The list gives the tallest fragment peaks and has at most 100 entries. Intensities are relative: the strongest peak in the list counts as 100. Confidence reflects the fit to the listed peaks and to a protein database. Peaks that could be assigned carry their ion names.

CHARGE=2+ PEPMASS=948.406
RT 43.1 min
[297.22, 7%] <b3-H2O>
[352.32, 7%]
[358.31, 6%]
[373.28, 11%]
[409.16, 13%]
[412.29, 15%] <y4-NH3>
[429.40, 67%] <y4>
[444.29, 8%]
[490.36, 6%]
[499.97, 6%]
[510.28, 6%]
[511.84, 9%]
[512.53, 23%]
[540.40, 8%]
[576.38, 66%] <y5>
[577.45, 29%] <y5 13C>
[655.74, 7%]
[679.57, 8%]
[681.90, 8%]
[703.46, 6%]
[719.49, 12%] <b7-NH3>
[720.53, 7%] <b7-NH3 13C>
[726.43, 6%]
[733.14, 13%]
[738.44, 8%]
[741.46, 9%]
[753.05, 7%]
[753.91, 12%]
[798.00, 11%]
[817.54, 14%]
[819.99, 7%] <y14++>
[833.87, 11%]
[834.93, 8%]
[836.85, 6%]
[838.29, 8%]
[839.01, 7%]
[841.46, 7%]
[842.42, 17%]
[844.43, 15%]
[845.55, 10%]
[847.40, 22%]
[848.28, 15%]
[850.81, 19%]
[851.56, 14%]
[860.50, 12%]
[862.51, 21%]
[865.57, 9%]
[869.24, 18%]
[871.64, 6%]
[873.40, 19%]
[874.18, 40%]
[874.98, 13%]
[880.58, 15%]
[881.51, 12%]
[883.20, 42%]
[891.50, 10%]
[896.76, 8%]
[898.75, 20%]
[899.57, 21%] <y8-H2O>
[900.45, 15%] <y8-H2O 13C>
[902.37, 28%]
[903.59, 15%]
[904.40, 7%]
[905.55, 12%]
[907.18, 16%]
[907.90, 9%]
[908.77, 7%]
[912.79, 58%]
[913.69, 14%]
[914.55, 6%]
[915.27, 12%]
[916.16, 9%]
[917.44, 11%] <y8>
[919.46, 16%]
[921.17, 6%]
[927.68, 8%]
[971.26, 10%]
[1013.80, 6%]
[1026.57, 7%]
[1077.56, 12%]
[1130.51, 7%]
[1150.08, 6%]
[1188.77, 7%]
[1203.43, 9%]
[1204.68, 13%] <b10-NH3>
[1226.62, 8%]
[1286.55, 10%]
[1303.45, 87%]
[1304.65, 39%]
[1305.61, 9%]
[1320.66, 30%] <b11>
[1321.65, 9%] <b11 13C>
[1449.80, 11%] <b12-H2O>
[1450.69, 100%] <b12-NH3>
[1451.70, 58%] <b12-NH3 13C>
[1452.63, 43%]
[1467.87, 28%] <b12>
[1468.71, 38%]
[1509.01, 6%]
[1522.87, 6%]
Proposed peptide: QEGQVGHY[Phospho]ELVM[Oxidation]PQAN
Estimated probability: 85%
Chemical formula: C77H119N22O30PS
Calculated monoisotopic mass: 1894.7921 Da
Intensity explained: 31%
Source protein: NF-kappa-B-repressing factor (NKRF, O15226)
Position in protein: 675-690
Protein's organism: Homo sapiens

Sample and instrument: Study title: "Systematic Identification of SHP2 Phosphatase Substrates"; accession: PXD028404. Sample species: Homo sapiens. The study identifies direct substrates of the tyrosine phosphatase SHP2 (PTPN11) by combining three phosphoproteomic experiments in SHP2-knockout HEK293 cells re-expressing wild-type or substrate-trapping (C459S/D425A) SHP2 after EGF stimulation. The experiments are pull-down of the trapping mutant complex, global phosphotyrosine profiling, and an in vitro dephosphorylation assay of vanadate-released trapped substrates. DOK1 pull-downs were used for validation. Digestion protease: trypsin. The instrument was LTQ Orbitrap Velos, and the fragmentation method was CID. Expect fragment mass errors of up to 0.5 m/z.